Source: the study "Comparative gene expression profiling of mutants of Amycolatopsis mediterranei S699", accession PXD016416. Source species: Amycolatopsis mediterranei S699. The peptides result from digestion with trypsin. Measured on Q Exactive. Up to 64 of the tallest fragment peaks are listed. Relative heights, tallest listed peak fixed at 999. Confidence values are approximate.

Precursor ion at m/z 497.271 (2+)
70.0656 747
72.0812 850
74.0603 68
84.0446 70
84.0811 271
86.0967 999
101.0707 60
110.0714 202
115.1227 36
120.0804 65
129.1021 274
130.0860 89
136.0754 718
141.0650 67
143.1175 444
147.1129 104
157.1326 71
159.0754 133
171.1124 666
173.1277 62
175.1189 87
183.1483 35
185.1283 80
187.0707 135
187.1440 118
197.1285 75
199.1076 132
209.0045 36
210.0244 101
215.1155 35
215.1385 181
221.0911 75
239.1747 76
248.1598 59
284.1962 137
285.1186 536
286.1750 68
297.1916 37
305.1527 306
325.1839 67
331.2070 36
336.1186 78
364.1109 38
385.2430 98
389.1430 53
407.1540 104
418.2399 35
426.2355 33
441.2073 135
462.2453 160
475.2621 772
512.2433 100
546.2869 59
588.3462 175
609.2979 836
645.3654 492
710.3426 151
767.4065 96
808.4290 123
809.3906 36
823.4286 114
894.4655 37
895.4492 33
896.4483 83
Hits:
1. VALTPAGVHE, probability 0.99
Calculated mass: 992.5291 Da
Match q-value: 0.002
Measured neutral mass: 992.527 Da
Cleavage: one end was not made by the enzyme
Stretches of unproven order: G7-V8, H9-E10
Peak labels:
70.0656,Imm-P
72.0812,Imm-V
74.0603,Imm-T
84.0446,Imm-E-H2O
86.0967,Imm-L/I
110.0714,Imm-H
143.1175,a(2)
157.1326,internal-AL-CO
171.1124,b(2)
185.1283,internal-AL
187.1440,internal-LT-CO
197.1285,internal-LT-H2O
199.1076,internal-TP
215.1385,internal-LT
284.1962,b(3)
285.1186,y(2)
286.1750,internal-ALT
305.1527,y(6)++
325.1839,internal-PAGV
385.2430,b(4)
441.2073,y(4)
462.2453,internal-PAGVH
512.2433,y(5)
609.2979,y(6)
710.3426,y(7)
823.4286,y(8)
894.4655,y(9)